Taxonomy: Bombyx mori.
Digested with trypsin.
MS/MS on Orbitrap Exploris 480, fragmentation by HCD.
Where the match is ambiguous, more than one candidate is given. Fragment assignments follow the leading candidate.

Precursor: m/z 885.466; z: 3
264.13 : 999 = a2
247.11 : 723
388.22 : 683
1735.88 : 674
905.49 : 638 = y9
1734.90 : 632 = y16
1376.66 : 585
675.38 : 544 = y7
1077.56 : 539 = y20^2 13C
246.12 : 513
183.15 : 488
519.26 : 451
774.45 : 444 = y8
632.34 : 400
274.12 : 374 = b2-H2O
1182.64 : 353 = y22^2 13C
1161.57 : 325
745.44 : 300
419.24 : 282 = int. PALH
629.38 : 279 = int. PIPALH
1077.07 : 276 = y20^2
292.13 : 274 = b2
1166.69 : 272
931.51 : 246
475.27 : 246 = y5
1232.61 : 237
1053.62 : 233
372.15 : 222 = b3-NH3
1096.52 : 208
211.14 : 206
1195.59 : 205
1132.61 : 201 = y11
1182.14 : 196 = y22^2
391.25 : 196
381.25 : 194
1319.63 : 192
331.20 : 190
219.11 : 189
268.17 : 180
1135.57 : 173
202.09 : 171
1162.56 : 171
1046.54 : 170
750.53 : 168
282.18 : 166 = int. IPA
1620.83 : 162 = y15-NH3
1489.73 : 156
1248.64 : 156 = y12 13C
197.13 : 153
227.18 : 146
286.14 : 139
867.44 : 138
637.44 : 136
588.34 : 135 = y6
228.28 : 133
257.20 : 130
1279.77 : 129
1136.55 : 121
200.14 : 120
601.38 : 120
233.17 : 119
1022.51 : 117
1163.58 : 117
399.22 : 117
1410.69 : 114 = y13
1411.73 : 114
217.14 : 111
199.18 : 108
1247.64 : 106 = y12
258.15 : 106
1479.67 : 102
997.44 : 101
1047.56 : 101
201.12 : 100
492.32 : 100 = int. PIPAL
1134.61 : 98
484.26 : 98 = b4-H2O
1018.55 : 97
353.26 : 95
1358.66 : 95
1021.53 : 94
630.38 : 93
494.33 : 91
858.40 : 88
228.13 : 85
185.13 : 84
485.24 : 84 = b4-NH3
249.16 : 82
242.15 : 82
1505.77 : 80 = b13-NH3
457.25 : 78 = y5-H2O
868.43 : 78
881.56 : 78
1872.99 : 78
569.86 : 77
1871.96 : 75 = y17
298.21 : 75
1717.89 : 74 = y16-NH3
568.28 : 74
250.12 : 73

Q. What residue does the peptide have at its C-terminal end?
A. That is arginine (R).

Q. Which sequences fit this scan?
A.
1) QYPIPALHPNLYDNIMVSISAAAR - confident

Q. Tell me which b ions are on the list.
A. b2.

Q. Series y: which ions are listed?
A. y5, y6, y7, y8, y9, y11, y12, y13, y16, y17, y20 and y22.

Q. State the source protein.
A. CN hydrolase domain-containing protein (A0A8R2APL8), residues 87 to 110; it is shared, with other genes numbering 1.